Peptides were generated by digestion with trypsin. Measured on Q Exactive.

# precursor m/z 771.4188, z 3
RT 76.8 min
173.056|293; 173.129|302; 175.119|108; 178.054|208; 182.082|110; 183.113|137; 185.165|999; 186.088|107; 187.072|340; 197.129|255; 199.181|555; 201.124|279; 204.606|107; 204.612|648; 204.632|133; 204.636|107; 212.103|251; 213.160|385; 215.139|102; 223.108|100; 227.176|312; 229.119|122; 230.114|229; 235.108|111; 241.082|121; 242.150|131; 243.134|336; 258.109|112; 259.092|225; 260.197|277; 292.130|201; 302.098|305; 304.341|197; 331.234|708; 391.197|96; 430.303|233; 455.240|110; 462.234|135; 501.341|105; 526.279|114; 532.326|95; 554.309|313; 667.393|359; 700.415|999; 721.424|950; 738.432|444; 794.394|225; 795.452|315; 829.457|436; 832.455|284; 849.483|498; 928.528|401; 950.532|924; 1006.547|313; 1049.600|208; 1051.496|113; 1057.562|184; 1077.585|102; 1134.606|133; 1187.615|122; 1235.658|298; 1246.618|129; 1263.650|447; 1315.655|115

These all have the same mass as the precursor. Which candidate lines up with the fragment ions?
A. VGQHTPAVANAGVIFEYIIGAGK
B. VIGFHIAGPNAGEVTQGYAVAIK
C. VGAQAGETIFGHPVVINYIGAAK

The answer is B, VIGFHIAGPNAGEVTQGYAVAIK.

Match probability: 99%
Interpreted peaks: {"185.165": "a(2)", "721.424": "y(7)", "950.532": "y(9)", "331.234": "y(3)", "849.483": "y(8)", "1263.650": "b(13)", "738.432": "b(7)", "213.160": "b(2)", "667.393": "b(6)", "187.072": "internal GE", "795.452": "b(8)", "554.309": "b(5)", "1006.547": "b(10)", "173.129": "internal VT-CO", "1235.658": "y(12)", "832.455": "y(8)-NH3", "201.124": "internal VT", "260.197": "y(2)", "212.103": "internal PN", "430.303": "y(4)", "230.114": "internal TQ", "1049.600": "y(10)", "292.130": "internal GYA", "183.113": "internal VT-H2O", "1134.606": "b(12)", "242.150": "internal IAG", "1246.618": "b(13)-NH3", "229.119": "internal EV", "258.109": "internal AGE", "235.108": "internal YA", "455.240": "internal IGFH", "186.088": "internal NA", "501.341": "y(5)", "1077.585": "b(11)", "391.197": "internal GYAV"}